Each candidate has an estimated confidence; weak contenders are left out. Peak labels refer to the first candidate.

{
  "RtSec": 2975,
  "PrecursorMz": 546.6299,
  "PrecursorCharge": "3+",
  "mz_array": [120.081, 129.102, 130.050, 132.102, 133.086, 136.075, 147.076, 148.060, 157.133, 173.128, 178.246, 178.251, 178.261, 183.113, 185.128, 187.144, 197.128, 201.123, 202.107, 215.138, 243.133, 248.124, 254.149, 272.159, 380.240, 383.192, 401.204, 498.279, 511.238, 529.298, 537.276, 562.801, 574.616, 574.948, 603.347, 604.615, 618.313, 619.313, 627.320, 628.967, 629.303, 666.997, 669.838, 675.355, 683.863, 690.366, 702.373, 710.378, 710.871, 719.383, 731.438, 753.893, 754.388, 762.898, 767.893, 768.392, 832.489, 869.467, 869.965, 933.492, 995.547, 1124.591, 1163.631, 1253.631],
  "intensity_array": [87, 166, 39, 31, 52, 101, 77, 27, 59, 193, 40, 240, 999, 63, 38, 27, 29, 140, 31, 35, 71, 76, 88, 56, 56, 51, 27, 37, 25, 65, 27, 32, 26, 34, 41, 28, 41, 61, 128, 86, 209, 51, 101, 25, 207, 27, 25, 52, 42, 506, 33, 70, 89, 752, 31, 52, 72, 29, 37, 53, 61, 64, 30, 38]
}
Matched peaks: 147.08 -> y1, 248.12 -> y2, 603.35 -> y5, 731.44 -> y6, 832.49 -> y7, 995.55 -> y8, 498.28 -> y8++, 1124.59 -> y9, 562.80 -> y9++, 1253.63 -> y10, 627.32 -> y10++, 683.86 -> y11++, 719.38 -> y12++, 762.90 -> y13++, 201.12 -> b2, 272.16 -> b3, 1163.63 -> b10, 130.05 -> y1-NH3, 618.31 -> y10-H2O++, 675.36 -> y11-NH3++, 710.38 -> y12-H2O++, 710.87 -> y12-NH3++, 753.89 -> y13-H2O++, 754.39 -> y13-NH3++, 183.11 -> b2-H2O, 254.15 -> b3-H2O, 173.13 -> a2, 157.13 -> int AL-CO, 185.13 -> int AL, 215.14 -> int LE-CO, 243.13 -> int LE, 401.20 -> int SALE, 136.08 -> Y immonium
Peptide call: LSALEEYTKKLNTQ
Match confidence: very high
Monoisotopic mass: 1636.8672 Da
Share of listed intensity explained: 55%
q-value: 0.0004
Protein: Apolipoprotein A-I (APOA1, P02647)
Residues: 254-267
Neutral mass: 1636.868 Da
Residues the ladder does not order: L11-N12

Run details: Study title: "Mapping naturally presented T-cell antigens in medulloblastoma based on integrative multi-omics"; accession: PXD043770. Sampled organism(s): Homo sapiens. Conditions of this sample: material: brain tumor tissue; clinical group: medulloblastoma; extract: HLA class II immunoprecipitation (Tü39 and L243). The workflow contained no protease digestion step. MS instrument: Orbitrap Fusion Lumos | fragmentation: HCD.